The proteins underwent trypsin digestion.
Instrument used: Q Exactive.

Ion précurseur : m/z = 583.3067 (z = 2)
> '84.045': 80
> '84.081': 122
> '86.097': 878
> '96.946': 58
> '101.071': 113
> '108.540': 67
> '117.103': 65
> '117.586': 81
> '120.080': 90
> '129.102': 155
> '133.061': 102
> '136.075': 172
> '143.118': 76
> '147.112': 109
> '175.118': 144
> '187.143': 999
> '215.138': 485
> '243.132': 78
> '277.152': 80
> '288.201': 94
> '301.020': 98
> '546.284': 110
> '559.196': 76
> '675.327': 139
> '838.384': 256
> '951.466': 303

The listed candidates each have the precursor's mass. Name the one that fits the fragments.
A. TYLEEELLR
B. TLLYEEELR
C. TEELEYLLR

TLLYEEELR (B). b and y ions that find a matching peak: 2 for A, 7 for B and 2 for C.

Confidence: confident, 99%
Fragment assignments:
  175.118 y1
  288.201 y2
  546.284 y4
  675.327 y5
  838.384 y6
  951.466 y7
  215.138 b2
  187.143 a2
  243.132 internal-EL
  277.152 internal-LY
  84.045 Imm-E-H2O
  86.097 Imm-L/I
  136.075 Imm-Y